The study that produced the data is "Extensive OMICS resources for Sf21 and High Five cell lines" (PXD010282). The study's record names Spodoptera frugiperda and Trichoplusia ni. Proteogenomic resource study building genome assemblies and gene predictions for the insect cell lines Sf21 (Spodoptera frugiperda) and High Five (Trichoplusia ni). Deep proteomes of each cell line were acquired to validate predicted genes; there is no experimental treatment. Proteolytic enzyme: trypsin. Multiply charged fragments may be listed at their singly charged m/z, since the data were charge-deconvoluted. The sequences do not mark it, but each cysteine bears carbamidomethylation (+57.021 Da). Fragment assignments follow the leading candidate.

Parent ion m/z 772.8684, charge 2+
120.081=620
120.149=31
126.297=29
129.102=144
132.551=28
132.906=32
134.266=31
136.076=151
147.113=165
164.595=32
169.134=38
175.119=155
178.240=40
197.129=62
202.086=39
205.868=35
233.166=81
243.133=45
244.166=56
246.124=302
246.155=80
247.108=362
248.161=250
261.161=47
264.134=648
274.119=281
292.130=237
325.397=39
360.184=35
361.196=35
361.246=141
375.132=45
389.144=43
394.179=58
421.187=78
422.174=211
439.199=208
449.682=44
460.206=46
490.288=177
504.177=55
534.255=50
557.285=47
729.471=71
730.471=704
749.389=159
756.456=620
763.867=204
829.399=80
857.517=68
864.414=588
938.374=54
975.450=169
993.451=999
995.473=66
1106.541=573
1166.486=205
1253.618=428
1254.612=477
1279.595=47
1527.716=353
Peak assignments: 993.451: y8, 264.134: a2, 120.081: Imm-F, 864.414: y7, 1106.541: y9, 1254.612: y10+i, 1253.618: y10, 274.119: b2-H2O, 248.161: y2, 292.130: b2, 422.174: b3-NH3, 439.199: b3, 1166.486: b9-H2O, 763.867: prec-H2O(2+), 490.288: y4, 975.450: y8-H2O, 147.113: y1, 749.389: y6, 136.076: Imm-Y, 129.102: y1-H2O, 361.246: y3, 233.166: int FL-CO, 421.187: b3-H2O, 504.177: int EDCV, 938.374: b7-H2O, 261.161: int FL, 375.132: int DCV, 243.133: int LE
Best hit: QYFLEDCVELTK
Estimated probability: 0.99
Mods: only the fixed ones
Elemental formula: C69H105N15O23S
Calculated mass: 1543.7228 Da
Error: -0.4 ppm
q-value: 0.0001
Observed mass: 1543.722 Da
Stretches of unproven order: Q1-Y2, C7-V8